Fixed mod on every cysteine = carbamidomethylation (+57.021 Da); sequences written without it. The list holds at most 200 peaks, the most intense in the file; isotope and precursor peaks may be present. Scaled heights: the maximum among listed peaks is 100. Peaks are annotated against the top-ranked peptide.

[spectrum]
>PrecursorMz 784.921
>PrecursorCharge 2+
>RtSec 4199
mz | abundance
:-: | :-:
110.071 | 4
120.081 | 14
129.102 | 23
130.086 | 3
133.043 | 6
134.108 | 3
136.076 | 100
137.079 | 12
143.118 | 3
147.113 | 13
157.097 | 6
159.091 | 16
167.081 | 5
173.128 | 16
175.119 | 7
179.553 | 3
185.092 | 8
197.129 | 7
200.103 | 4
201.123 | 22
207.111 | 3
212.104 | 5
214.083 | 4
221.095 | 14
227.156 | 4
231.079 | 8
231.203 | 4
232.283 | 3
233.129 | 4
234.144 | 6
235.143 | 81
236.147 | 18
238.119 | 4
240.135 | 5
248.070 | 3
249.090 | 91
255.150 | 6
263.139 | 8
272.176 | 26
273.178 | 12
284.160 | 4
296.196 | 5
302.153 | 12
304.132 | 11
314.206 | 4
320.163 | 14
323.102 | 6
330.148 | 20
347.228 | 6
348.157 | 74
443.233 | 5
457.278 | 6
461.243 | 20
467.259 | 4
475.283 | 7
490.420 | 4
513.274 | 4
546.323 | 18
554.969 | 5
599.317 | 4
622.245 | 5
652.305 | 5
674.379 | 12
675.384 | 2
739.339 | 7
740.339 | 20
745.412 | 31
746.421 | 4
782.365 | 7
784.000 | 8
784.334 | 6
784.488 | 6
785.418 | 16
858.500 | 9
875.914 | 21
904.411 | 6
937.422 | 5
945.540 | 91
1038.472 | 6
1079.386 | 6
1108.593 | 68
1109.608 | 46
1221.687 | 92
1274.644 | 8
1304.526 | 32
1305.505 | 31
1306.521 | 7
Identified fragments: 129.102 -> y1-H2O | 130.086 -> y1-NH3 | 136.076 -> imm. Y | 137.079 -> imm. Y iso1 | 147.113 -> y1 | 173.128 -> internal-TV-CO | 185.092 -> b2-CH4SO | 200.103 -> internal-AQ | 201.123 -> internal-TV | 221.095 -> a2 | 231.079 -> b2-H2O | 234.144 -> y2 | 249.090 -> b2 | 284.160 -> b3-CH4SO | 296.196 -> internal-TVL-H2O | 314.206 -> internal-TVL | 320.163 -> a3 | 330.148 -> b3-H2O | 347.228 -> y3 | 348.157 -> b3 | 443.233 -> b4-H2O | 457.278 -> y4-H2O | 461.243 -> b4 | 475.283 -> y4 | 546.323 -> y5 | 674.379 -> y6 | 675.384 -> y6 iso1 | 745.412 -> y7 | 746.421 -> y7 iso1 | 858.500 -> y8 | 945.540 -> y9 | 1108.593 -> y10 | 1221.687 -> y11
Likeliest peptide: M(ox)TVLYSLAQAQLSK 0.99
Elemental formula: C69H117N17O22S | Calculated mass: 1567.8280 Da | Backbone bonds with an ion: 12 of 13 | Measured neutral mass: 1567.827 Da | Order not shown by the fragments: M1-T2

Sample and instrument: The sample was prepared from Drosophila melanogaster. Digested with trypsin. The instrument in this experiment was Q Exactive.